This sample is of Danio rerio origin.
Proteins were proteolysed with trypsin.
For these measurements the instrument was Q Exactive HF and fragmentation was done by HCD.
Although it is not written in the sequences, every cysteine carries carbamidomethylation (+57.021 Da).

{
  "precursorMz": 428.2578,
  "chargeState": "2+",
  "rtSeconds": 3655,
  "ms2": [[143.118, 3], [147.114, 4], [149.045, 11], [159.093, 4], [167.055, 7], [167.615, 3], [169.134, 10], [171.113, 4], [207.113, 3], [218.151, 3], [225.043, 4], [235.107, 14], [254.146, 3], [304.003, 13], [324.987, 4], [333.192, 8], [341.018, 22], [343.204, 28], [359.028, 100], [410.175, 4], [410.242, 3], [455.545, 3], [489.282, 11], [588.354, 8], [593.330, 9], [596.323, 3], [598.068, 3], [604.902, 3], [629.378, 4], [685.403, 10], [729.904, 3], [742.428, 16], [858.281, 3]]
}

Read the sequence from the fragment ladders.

Precursor: m/z 428.2578; charge: 2+; neutral mass: 854.501 Da.

y series (read from the C-terminus; start 19.018, water plus a proton):
y1 147.114: +128.096 = K
y2 333.192: +186.078 = W
y? 489.282: +156.090 = a gap consistent with R, or G + V
y? 588.354: +99.072 = V
y? 685.403: +97.049 = P
y? 742.428: +57.025 = G
Delta (MH+ - last y): 113.08 = L/I

These singly charged ions give only part of the sequence: LGPV[gap 156.090]WK. L = Leu or Ile.

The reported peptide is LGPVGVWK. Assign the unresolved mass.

GV accounts for the 156.090 gap (calc. 156.090).
Its calculated mass is 854.501 Da, and the precursor gives 854.501.

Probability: 0.99
Marked peaks: 143.118: a2+ | 147.114: y1+ | 159.093: Imm-W | 171.113: b2+ | 333.192: y2+ | 343.204: y6++ | 489.282: y4+ | 588.354: y5+ | 685.403: y6+ | 742.428: y7+